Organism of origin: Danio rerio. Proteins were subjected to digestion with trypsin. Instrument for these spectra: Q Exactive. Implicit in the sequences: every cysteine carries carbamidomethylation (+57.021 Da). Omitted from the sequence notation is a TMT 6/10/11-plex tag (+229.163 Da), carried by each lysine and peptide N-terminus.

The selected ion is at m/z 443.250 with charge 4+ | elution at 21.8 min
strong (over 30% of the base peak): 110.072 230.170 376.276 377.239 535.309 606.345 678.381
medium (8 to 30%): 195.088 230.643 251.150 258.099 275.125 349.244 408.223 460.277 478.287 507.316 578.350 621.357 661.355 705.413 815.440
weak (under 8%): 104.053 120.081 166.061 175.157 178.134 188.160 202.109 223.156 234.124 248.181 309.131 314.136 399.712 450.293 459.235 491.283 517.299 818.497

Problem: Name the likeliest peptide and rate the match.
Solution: FTGAVLHHGNMK
Posterior probability: 99%

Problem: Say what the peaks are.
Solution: Imm-M at 104.053, Imm-H at 110.072, Imm-F at 120.081, internal HG at 195.088, internal LH-CO at 223.156, tag ion at 230.170, internal LH at 251.150, internal HH at 275.125, internal HGN at 309.131, a1+ at 349.244, y1+ at 376.276, b1+ at 377.239, y5-NH3++ at 399.712, y5++ at 408.223, a2+ at 450.293, b2-H2O+ at 460.277, b2+ at 478.287, y2+ at 507.316, b3-H2O+ at 517.299, b3+ at 535.309, a4+ at 578.350, b4+ at 606.345, y3+ at 621.357, y4-NH3+ at 661.355, y4+ at 678.381, b5+ at 705.413, y5+ at 815.440, b6+ at 818.497

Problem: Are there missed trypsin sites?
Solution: There are none.

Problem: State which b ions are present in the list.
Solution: b1, b2, b3, b4, b5 and b6.